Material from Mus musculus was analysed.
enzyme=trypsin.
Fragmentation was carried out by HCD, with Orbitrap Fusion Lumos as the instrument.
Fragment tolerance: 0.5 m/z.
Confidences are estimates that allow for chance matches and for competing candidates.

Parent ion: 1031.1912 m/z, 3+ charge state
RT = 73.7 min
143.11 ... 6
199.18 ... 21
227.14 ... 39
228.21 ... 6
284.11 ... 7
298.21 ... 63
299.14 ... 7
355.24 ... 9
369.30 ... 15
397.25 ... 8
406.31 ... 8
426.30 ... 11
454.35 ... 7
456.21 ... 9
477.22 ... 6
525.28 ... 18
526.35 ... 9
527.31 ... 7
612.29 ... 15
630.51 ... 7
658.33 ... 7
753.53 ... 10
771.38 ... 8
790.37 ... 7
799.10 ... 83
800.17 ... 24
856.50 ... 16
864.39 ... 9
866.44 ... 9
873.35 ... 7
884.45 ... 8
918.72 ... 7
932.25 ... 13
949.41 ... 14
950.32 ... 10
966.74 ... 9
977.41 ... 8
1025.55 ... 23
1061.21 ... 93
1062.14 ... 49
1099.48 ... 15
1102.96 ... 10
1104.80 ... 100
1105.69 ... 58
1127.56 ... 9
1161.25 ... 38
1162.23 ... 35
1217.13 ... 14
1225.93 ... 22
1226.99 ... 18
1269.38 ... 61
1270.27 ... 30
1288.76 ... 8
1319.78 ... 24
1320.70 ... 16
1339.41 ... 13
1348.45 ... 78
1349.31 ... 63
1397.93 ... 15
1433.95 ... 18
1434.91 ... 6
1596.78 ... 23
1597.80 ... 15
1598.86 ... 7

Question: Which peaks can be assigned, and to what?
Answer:
ion	m/z
y3	406.31
y4	477.22
y8	864.39
y9	977.41
y15	1596.78
y15^2	799.10
y20^2	1061.21
y21^2	1104.80
y22^2	1161.25
y23^2	1225.93
y24^2	1269.38
y25^2	1319.78
y26^2	1348.45
y27^2	1397.93
y27^3	932.25
b2	227.14
b3	298.21
b4	397.25
b5	454.35
b8	771.38
b9	884.45
b9-H2O	866.44
a2	199.18
a4	369.30
a5	426.30
p-H2O^3	1025.55
y15 M+1	1597.80

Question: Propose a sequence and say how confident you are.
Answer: LLAVGTSEISPQAIDPHAEGQIGQMAAMQK
Conf.: 99%

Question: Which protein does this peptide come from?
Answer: Tau-tubulin kinase 2 (Ttbk2, Q3UVR3), residues 845 to 874.

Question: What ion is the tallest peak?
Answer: The identity of the m/z 1104.80 peak is y21^2: the last 21 residues (SPQAIDPHAEGQIGQMAAMQK), charge 2+.

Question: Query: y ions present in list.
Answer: y3, y4, y8, y9, y15, y20, y21, y22, y23, y24, y25, y26 and y27.